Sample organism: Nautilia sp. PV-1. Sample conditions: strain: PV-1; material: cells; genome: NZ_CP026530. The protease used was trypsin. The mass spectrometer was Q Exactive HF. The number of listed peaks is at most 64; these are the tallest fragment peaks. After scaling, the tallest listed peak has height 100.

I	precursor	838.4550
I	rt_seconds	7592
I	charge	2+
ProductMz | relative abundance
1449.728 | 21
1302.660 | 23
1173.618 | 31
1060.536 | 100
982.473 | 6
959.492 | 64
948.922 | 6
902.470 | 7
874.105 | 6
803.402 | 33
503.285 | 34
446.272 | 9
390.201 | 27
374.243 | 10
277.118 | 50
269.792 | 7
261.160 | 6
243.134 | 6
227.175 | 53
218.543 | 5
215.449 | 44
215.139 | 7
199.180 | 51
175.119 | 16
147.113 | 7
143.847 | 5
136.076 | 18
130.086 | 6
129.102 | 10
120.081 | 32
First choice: IIFEITGVNNETAVR [0.99]
Mods: none; Calculated mass: 1674.8941 Da; Mass error: +0.8 ppm; Intensity explained: 83%; Bonds covered: 9 of 14; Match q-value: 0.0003; Neutral mass: 1674.895 Da; Order taken from the database: N9-E11, T12-V14
Peaks accounted for: imm F (120.08) | y1 (175.12) | a2 (199.18) | IT internal (215.14) | b2 (227.18) | EI internal (243.13) | IF internal (261.16) | FE internal (277.12) | b3 (374.24) | IFE internal (390.20) | y4 (446.27) | b4 (503.29) | y7 (803.40) | y8 (902.47) | y9 (959.49) | y10 (1060.54) | y11 (1173.62) | y12 (1302.66) | y13 (1449.73)